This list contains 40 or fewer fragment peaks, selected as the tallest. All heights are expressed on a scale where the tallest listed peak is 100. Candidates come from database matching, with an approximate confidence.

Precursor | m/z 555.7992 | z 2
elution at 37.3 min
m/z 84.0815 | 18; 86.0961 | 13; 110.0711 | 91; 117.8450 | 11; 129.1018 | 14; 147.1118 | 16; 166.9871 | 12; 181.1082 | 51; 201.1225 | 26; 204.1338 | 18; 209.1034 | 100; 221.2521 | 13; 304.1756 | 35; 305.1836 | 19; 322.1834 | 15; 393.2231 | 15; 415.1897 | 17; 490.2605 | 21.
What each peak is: 147.1118 = y1, 204.1338 = y2, 305.1836 = y3, 490.2605 = y5, 209.1034 = b2, 322.1834 = b3, 393.2231 = b4, 129.1018 = y1-H2O, 304.1756 = b3-H2O, 181.1082 = a2, 84.0815 = imm K-NH3, 86.0961 = imm L/I, 110.0711 = imm H
Peptide call: HAIAVEANTGK
Estimated confidence: almost certain, 99%
Modifications: none; Chemical formula: C47H79N15O16; Monoisotopic mass: 1109.5829 Da; Mass error: +0.8 ppm; Matched intensity: 84%; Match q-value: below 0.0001; Species: Streptococcus pneumoniae; Residues whose order the peaks leave open: H1-A2, V5-E6, A7-N8

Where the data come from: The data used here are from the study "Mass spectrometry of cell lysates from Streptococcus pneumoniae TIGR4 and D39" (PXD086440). The study covers Streptococcus pneumoniae TIGR4 and Streptococcus pneumoniae D39. Cleaved with trypsin. Note that the instrument was Q Exactive HF.